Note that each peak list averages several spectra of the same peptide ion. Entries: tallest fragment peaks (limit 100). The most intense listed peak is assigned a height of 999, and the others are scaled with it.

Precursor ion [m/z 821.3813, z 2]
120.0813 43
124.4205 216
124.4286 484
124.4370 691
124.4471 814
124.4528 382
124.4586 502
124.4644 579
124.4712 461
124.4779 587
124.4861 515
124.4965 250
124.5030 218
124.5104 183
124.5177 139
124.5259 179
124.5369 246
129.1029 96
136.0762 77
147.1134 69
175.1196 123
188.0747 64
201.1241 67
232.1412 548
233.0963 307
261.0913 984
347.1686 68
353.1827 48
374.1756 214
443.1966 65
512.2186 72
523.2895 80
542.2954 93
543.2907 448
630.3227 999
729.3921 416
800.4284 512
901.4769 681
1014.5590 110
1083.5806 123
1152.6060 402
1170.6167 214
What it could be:
#1 MELSS(+79.97)LTAVSPVDGR: 0.85
#2 MELS(+79.97)SLTAVSPVDGR: 0.15
Localization is not certain.
Mods: phosphorylation on S5 | Elemental formula: C65H113N18O27PS | Intensity explained: 45% | From protein: Adenylosuccinate lyase (purB, P0AB89) | Position in protein: 1-15 | Organism: Escherichia coli | Order not shown by the fragments: M1-E2, S4-S5, P11-V12
Annotation under the best match: 175.1196 (y1), 232.1412 (y2), 347.1686 (y3), 543.2907 (y5), 630.3227 (y6), 729.3921 (y7), 800.4284 (y8), 901.4769 (y9), 1014.5590 (y10), 261.0913 (b2), 374.1756 (b3), 1083.5806 (y11-H3PO4), 542.2954 (y11-H3PO4^2), 1170.6167 (y12-H3PO4), 443.1966 (b4-H2O), 233.0963 (a2), 201.1241 (LS internal)

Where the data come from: Species: Escherichia coli. Frag. method: HCD.